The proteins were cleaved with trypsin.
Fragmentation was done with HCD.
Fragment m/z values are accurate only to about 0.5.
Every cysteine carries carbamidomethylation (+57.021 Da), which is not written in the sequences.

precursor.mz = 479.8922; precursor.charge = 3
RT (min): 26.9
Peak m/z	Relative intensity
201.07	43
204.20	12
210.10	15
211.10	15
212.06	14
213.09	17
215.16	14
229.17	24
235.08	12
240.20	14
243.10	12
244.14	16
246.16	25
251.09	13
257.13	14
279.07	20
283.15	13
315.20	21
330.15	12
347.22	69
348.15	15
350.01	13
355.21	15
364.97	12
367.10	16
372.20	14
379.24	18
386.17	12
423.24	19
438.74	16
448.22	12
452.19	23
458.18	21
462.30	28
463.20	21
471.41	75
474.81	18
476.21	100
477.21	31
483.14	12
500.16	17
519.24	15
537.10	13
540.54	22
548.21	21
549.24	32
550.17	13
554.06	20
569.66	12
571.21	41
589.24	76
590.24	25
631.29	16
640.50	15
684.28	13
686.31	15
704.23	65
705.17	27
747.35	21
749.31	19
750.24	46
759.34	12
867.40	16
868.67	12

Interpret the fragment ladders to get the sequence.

From precursor m/z 479.8922 and charge 3+, the neutral mass comes to 1436.655 Da.

y fragments, read from the C-terminus, starting with one water and one proton (19.018):
y2 246.16: +227.14 = possibly A + R, or K/Q + V, or L/I + N (order not shown)
y3 347.22: +101.06 = T
y4 476.21: +128.99 = E
y5 589.24: +113.03 = L/I
y6 704.23: +114.99 = D
y7 867.40: +163.17 = Y
Last y -> MH+ (whole peptide): 570.26 = an unread stretch

b ions read from the N-terminal end; the starting point is a proton (1.007):
b ion 257.13: +256.12 = perhaps K/Q + K/Q
b ion 372.20: +115.07 = D
b ion 500.16: +127.96 = K/Q
b ion 571.21: +71.05 = A

Result: [256.12]D(K/Q)AYDLET[227.14], incomplete where a mass is shown. Leu and Ile weigh the same, so both are written L.

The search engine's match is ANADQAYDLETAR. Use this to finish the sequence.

256.12: ANA, 256.117 by calculation
227.14: AR, 227.138 by calculation
Its calculated mass is 1436.653 Da, and the precursor gives 1436.655.

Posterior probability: 99%
Identified fragments: y_2 246.16, b_3 257.13, y_3-NH3 330.15, y_3 347.22, b_4 372.20, y_4-H2O 458.18, y_4 476.21, y_4 iso1 477.21, b_5-NH3 483.14, b_5 500.16, b_6 571.21, y_5 589.24, y_5 iso1 590.24, y_12++ 684.28, y_6 704.23, y_6 iso1 705.17, y_7 867.40